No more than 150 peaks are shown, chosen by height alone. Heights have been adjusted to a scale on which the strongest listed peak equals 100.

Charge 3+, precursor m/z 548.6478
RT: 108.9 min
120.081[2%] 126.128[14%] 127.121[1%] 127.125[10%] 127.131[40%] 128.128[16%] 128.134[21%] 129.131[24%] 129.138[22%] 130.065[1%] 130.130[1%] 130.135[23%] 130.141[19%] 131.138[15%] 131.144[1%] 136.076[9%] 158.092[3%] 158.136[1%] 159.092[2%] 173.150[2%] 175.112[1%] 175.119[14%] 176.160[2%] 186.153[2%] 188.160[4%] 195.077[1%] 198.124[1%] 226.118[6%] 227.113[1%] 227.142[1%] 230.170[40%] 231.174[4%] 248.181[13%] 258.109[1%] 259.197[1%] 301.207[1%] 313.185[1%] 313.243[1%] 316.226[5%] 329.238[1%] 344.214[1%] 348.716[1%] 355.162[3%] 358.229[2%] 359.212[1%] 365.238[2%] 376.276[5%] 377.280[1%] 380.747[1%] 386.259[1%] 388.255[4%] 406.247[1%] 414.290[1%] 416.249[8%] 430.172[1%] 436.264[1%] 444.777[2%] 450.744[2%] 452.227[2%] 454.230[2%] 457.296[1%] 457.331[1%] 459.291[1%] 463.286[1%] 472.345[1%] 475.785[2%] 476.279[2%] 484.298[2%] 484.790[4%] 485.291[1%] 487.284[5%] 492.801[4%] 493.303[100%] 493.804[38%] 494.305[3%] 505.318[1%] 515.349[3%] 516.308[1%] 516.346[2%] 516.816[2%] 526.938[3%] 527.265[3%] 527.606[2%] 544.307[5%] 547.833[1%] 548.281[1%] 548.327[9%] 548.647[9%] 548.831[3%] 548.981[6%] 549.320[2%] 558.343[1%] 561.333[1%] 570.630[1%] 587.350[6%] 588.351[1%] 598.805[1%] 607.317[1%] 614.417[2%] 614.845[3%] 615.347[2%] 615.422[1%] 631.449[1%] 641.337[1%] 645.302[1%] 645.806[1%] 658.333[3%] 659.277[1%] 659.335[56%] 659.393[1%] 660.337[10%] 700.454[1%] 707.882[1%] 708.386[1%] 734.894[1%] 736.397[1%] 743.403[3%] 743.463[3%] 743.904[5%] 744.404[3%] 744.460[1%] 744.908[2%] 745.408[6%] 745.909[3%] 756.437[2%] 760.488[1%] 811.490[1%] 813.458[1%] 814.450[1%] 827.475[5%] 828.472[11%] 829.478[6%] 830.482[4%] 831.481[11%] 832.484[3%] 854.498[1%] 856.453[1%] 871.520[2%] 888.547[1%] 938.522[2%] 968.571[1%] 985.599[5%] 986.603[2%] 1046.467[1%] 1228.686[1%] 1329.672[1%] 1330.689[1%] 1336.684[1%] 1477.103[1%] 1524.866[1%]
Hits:
  [TMT6plex]-WAGDPQEVK[TMT6plex]R (99%)
Formula: C68[13C]8H120N18[15N]2O20 | Theoretical neutral mass: 1642.9197 Da | Matched intensity: 75% | Bonds covered: 8 of 9 | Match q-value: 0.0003 | Measured neutral mass: 1642.922 Da | Order not fixed by the main ion series: V8-K9
Annotated peaks:
126.128,tag reporter
127.121,tag reporter
127.125,tag reporter
127.131,tag reporter
128.128,tag reporter
128.134,tag reporter
129.131,tag reporter
129.138,tag reporter
130.130,tag reporter
130.135,tag reporter
130.141,tag reporter
131.138,tag reporter
131.144,tag reporter
158.092,y1-NH3
159.092,imm(W)
175.119,y1
198.124,int PQ-CO
226.118,int PQ
230.170,whole tag
231.174,whole tag M+1
258.109,int QE
316.226,y3(2+)
355.162,int PQE
380.747,y4(2+)
388.255,a1
416.249,b1
436.264,y5-NH3(2+)
444.777,y5(2+)
454.230,int PQEV
457.331,int VK[TMT6plex]
459.291,a2
484.298,y6-H2O(2+)
484.790,y6-NH3(2+)
485.291,y6-NH3(2+) M+1
487.284,b2
493.303,y6(2+)
493.804,y6(2+) M+1
494.305,y6(2+) M+2
515.349,y2-NH3
516.308,a3
544.307,b3
548.647,precursor(3+)
548.981,precursor(3+) M+1
549.320,precursor(3+) M+2
614.417,y3-NH3
614.845,y9(2+)
615.347,y9(2+) M+1
615.422,y3-NH3 M+1
631.449,y3
659.335,b4
660.337,b4 M+1
743.463,y4-NH3
744.460,y4-NH3 M+1
760.488,y4
811.490,int PQEVK[TMT6plex]
871.520,y5-NH3
888.547,y5
968.571,y6-NH3
985.599,y6
986.603,y6 M+1
1228.686,y9

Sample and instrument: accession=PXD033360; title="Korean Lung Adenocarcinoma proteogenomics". The sample was obtained from Homo sapiens. Sample conditions: material: lung tissue; clinical group: never-smoker lung adenocarcinoma without EGFR or ALK alteration; extract: tryptic peptides, high-pH reversed-phase fraction, global proteome; fraction: 22. The peptides come from proteins digested with trypsin. Fragment spectra were generated by HCD and measured on Q Exactive.